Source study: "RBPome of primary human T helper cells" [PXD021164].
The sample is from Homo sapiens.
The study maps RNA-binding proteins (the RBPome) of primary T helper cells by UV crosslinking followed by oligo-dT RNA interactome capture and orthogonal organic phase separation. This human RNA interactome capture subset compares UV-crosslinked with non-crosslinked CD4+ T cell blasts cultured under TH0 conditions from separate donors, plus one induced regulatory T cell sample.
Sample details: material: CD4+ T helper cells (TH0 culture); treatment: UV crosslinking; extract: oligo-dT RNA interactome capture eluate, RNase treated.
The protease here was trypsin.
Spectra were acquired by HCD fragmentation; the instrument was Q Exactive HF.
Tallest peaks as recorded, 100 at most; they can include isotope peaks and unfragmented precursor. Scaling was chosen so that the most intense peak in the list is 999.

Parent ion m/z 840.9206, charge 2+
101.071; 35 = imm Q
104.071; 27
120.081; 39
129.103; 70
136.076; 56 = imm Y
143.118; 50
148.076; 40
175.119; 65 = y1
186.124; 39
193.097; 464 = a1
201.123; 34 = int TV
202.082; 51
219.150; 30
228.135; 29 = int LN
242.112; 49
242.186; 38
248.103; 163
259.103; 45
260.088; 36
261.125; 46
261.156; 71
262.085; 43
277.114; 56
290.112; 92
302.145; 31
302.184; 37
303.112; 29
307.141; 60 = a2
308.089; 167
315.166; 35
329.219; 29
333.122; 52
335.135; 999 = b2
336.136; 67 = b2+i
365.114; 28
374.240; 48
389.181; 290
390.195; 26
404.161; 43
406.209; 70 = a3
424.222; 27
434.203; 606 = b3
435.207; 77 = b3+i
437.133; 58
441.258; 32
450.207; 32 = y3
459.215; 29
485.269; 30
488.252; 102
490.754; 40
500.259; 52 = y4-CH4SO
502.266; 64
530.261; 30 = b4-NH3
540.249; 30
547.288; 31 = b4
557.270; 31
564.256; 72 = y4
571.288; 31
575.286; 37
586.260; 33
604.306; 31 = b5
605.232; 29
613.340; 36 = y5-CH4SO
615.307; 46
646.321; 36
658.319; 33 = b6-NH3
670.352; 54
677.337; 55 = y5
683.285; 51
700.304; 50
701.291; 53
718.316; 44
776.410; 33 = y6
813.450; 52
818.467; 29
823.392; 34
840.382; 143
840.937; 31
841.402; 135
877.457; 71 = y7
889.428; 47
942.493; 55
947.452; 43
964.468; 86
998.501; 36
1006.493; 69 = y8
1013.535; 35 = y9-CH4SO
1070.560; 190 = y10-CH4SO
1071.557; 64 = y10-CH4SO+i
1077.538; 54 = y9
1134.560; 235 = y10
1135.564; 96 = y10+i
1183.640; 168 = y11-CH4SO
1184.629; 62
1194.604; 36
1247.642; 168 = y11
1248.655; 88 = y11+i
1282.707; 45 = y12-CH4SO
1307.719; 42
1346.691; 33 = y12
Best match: (+57.02)-YNVLGAETVLNQM(+15.99)R
Conf.: more likely than not
Neutral mass: 1679.827 Da